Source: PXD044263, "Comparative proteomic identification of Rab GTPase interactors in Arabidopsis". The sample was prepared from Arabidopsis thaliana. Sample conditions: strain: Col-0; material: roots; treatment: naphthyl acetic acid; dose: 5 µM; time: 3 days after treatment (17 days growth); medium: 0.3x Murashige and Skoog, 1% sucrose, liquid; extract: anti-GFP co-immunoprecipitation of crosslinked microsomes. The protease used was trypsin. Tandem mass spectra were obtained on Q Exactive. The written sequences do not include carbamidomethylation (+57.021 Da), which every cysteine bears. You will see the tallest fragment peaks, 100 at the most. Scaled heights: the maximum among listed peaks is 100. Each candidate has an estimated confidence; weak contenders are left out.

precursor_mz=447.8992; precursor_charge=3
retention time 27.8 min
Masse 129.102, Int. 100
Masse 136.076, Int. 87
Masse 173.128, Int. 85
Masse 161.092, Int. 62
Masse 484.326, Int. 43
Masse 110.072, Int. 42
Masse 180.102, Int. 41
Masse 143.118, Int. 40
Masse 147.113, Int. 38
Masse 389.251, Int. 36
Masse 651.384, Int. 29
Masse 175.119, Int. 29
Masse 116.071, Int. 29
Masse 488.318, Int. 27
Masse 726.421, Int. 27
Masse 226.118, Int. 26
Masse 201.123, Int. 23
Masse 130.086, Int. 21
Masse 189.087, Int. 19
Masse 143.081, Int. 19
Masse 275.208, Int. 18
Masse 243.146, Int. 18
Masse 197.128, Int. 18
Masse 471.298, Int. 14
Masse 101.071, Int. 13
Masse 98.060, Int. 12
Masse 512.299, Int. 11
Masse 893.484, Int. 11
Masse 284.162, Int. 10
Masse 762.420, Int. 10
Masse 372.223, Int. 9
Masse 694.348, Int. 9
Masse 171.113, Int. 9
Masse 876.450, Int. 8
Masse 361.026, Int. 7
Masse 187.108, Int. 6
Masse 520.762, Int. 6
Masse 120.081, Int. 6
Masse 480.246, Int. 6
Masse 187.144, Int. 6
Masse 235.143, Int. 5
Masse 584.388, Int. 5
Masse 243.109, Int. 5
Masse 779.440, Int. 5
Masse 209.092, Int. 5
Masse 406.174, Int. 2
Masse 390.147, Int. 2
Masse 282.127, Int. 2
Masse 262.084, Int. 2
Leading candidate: TSLM[+15.9949]NQYVNKK
Probability: 99%
Close rivals: nothing close
Modified residues: oxidation on M4
Monoisotopic mass: 1340.6758 Da
Mass error: -0.0 ppm
Backbone bonds with an ion: 9 of 10
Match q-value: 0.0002
Precursor neutral mass: 1340.676 Da
Stretches of unproven order: T1-S2
Assigned peaks: 147.113 (y1), 275.208 (y2), 389.251 (y3), 488.318 (y4), 651.384 (y5), 779.440 (y6), 893.484 (y7), 520.762 (y8^2), 189.087 (b2), 129.102 (y1-18), 130.086 (y1-17), 372.223 (y3-17), 762.420 (y6-17), 876.450 (y7-17), 284.162 (b3-18), 161.092 (a2), 390.147 (int. M[+15.9949]NQ), 406.174 (int. NQY), 101.071 (imm Q), 136.076 (imm Y)